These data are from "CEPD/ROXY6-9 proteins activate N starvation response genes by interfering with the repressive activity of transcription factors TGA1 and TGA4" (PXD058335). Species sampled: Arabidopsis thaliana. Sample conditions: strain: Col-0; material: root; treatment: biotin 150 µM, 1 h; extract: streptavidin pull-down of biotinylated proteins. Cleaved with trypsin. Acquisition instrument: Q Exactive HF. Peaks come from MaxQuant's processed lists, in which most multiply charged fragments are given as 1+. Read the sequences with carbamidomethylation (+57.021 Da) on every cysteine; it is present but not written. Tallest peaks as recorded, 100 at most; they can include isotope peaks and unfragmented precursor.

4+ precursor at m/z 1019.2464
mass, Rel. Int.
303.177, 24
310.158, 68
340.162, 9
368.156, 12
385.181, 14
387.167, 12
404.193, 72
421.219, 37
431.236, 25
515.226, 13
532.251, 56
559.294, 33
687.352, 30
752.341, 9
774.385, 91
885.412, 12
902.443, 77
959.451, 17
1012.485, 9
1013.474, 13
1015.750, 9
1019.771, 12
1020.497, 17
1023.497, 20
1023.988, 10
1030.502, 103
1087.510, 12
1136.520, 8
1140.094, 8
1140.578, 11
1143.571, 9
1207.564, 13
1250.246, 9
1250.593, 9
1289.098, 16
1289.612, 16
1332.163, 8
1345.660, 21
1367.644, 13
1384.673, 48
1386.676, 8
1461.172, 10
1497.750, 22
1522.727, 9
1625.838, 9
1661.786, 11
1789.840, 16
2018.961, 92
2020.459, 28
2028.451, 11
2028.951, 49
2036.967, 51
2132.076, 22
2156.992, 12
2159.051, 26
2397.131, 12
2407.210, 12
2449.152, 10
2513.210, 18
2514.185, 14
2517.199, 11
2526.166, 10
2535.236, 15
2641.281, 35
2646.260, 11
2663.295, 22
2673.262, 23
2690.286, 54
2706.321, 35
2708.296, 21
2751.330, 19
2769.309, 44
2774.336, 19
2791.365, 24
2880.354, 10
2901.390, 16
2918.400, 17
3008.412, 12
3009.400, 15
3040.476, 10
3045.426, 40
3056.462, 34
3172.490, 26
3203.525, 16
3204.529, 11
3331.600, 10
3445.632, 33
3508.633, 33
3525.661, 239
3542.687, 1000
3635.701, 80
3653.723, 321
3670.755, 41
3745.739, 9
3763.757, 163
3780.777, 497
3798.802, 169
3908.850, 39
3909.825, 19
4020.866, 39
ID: FQQQPNQFHQQQQQFLHQQQLK(+226.08)QQSQQQQR
Estimated probability: 90%
Mods: biotinylation on K22
Molecular formula: C175H265N59O53S
Monoisotopic mass: 4072.9575 Da
Share of listed intensity explained: 75%
Cleavages seen: 24 of 29
Order taken from the database: F1-Q2, H9-Q10, H17-Q19, Q29-R30
Peaks accounted for: 303.18 y2 | 340.16 internal-QPN | 385.18 internal-QQQ | 387.17 b3-NH3 | 404.19 b3 | 431.24 y3 | 515.23 b4-NH3 | 532.25 b4 | 559.29 y4 | 687.35 y5 | 752.34 internal-PNQFHQ | 774.39 y6 | 885.41 y7-NH3 | 902.44 y7 | 1012.49 y8-H2O | 1013.47 y8-NH3 | 1030.50 y8 | 1140.09 y16++ | 1289.10 b20++ | 1332.16 y19++ | 1345.66 b21++ | 1367.64 y9-NH3 | 1384.67 y9 | 1497.75 y10 | 1522.73 b22++ | 1625.84 y11 | 2018.96 y14 | 2132.08 y15 | 2407.21 y17 | 2449.15 b19 | 2535.24 y18 | 2646.26 y19-NH3 | 2663.30 y19 | 2673.26 b21-NH3 | 2690.29 b21 | 2774.34 y20-NH3 | 2791.37 y20 | 2901.39 y21-H2O | 3056.46 y22 | 3172.49 b23 | 3203.53 y23 | 3204.53 y23 M+1 | 3331.60 y24 | 3445.63 y25 | 3525.66 y26-NH3 | 3542.69 y26 | 3653.72 y27-NH3 | 3670.76 y27 | 3780.78 y28-H2O | 3798.80 y28 | 3908.85 y29-H2O | 3909.83 y29-H2O M+1